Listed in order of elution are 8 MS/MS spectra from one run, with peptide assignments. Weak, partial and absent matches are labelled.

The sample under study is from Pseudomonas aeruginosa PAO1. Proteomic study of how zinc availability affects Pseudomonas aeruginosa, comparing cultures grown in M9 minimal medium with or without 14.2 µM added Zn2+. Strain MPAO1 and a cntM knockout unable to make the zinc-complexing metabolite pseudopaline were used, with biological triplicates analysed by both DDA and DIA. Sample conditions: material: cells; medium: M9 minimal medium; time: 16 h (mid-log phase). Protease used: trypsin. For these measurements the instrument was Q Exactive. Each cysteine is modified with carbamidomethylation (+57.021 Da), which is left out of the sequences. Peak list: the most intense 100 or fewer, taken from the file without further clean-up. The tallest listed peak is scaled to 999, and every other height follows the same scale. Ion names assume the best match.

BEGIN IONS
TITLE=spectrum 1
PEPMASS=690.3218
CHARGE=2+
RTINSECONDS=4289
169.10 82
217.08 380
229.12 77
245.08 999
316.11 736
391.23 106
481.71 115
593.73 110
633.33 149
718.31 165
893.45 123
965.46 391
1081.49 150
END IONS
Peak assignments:
m/z 217.08: a2+
m/z 245.08: b2+
m/z 316.11: b3+
m/z 391.23: y3+
m/z 965.46: y8+
Proposed peptides:
- DEAVTEQSEMLK (confidence 90%)

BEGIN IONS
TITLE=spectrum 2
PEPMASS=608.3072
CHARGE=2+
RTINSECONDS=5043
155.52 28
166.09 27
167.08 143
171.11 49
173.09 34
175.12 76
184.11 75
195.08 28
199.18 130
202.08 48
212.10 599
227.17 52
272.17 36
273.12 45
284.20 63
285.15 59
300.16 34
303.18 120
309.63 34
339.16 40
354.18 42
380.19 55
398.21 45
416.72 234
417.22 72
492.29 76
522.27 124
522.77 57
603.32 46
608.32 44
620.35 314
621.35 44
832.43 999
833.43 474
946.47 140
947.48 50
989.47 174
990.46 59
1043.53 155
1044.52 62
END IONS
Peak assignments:
m/z 173.09: b2+
m/z 175.12: y1+
m/z 184.11: int PN-CO
m/z 212.10: int PN
m/z 380.19: int APNP
m/z 416.72: y7++
m/z 417.22: y7++ isotope
m/z 492.29: y4+
m/z 522.27: y9++
m/z 603.32: y5-NH3+
m/z 620.35: y5+
m/z 832.43: y7+
m/z 833.43: y7+ isotope
m/z 946.47: y8+
m/z 947.48: y8+ isotope
m/z 1043.53: y9+
Proposed peptides:
- TAPNPDQGFLR (confidence 99%)

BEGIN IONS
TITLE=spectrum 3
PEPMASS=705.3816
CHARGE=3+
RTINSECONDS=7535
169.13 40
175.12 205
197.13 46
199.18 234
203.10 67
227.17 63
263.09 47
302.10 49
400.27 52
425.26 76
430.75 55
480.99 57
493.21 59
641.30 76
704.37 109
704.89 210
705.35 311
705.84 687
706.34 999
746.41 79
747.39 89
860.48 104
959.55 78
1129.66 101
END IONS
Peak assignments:
m/z 175.12: y1+
m/z 199.18: a2+
m/z 227.17: b2+
m/z 302.10: int DGE
m/z 425.26: y3+
m/z 430.75: y7++
m/z 747.39: y6+
m/z 860.48: y7+
m/z 959.55: y8+
m/z 1129.66: y10+
Proposed peptides:
- LLTEQDGEVGIVLGQHHIR (confidence 90%)

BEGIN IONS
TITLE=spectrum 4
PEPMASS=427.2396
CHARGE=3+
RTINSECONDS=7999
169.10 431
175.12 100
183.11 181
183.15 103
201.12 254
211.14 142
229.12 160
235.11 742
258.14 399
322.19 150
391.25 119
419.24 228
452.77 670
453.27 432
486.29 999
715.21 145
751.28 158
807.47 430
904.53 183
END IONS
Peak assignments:
m/z 169.10: int PA
m/z 183.15: int PL-CO
m/z 201.12: a2+
m/z 211.14: int PL
m/z 229.12: b2+
m/z 258.14: y2-H2O+
m/z 322.19: int ALH
m/z 419.24: int PALH
m/z 452.77: y8++
m/z 453.27: y8++ isotope
m/z 486.29: y4+
m/z 807.47: y7+
m/z 904.53: y8+
Proposed peptides:
- IDFPALHPLEK (confidence 90%)

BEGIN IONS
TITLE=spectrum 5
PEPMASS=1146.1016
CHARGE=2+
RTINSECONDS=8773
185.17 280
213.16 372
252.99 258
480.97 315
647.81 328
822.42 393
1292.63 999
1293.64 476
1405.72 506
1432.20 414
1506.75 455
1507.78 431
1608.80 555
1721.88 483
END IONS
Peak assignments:
m/z 185.17: a2+
m/z 213.16: b2+
m/z 822.42: y8+
m/z 1292.63: y12+
m/z 1293.64: y12+ isotope
m/z 1405.72: y13+
Proposed peptides:
- VLAEGTLTTLDNQIDTTTGTVK (confidence 60%)

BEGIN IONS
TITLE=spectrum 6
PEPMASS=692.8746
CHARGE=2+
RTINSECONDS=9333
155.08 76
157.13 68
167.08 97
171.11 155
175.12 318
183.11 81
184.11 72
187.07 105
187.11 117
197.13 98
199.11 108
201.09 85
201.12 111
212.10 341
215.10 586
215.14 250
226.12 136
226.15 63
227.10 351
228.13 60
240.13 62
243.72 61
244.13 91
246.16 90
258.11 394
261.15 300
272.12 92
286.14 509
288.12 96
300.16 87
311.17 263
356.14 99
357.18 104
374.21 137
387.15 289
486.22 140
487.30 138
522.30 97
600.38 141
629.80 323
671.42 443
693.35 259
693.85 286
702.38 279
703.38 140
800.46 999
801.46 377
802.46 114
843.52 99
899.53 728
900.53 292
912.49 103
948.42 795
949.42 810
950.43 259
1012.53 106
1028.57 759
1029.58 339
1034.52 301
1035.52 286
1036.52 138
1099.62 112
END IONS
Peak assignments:
m/z 175.12: y1+
m/z 187.07: int DA
m/z 187.11: a2+
m/z 201.09: int AE
m/z 215.10: b2+
m/z 246.16: y2+
m/z 258.11: int DAA
m/z 272.12: int AAE
m/z 286.14: b3+
m/z 300.16: int AEV
m/z 357.18: b4+
m/z 374.21: y3+
m/z 387.15: int DAAE
m/z 486.22: b5+
m/z 487.30: y4+
m/z 600.38: y5+
m/z 671.42: y6+
m/z 800.46: y7+
m/z 801.46: y7+ isotope
m/z 802.46: y7+ 2nd isotope
m/z 899.53: y8+
m/z 900.53: y8+ isotope
m/z 1028.57: y9+
m/z 1029.58: y9+ isotope
m/z 1099.62: y10+
Proposed peptides:
- VDAAEVEALIQAR (confidence 98%)

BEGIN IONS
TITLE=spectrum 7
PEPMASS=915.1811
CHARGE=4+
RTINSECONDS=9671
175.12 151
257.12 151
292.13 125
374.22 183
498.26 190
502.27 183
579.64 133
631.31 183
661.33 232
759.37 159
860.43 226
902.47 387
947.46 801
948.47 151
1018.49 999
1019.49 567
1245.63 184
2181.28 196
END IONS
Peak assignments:
m/z 175.12: y1+
m/z 257.12: b3+
m/z 292.13: int YQ
m/z 374.22: y3+
m/z 498.26: b5+
m/z 502.27: y4+
m/z 631.31: y5+
m/z 661.33: b6+
m/z 759.37: y6+
m/z 860.43: y7+
m/z 902.47: b8+
m/z 947.46: y8+
m/z 948.47: y8+ isotope
m/z 1018.49: y9+
m/z 1019.49: y9+ isotope
m/z 1245.63: y11+
Proposed peptides:
- AGQQLYQIDPATYEADYQSAQANLASTQEQAQR (confidence 90%)

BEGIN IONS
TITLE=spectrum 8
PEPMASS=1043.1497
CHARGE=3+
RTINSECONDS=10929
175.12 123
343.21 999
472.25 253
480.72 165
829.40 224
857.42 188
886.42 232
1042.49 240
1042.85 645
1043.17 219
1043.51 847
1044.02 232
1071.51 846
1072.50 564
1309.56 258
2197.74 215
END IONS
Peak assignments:
m/z 175.12: y1+
m/z 343.21: y3+
m/z 472.25: y4+
m/z 829.40: y7+
m/z 886.42: y8+
m/z 1071.51: y10+
m/z 1072.50: y10+ isotope
m/z 1309.56: b10+
Proposed peptides:
- WLQDTYNCEVVTFTADLGQGEEVEPAR (confidence 90%)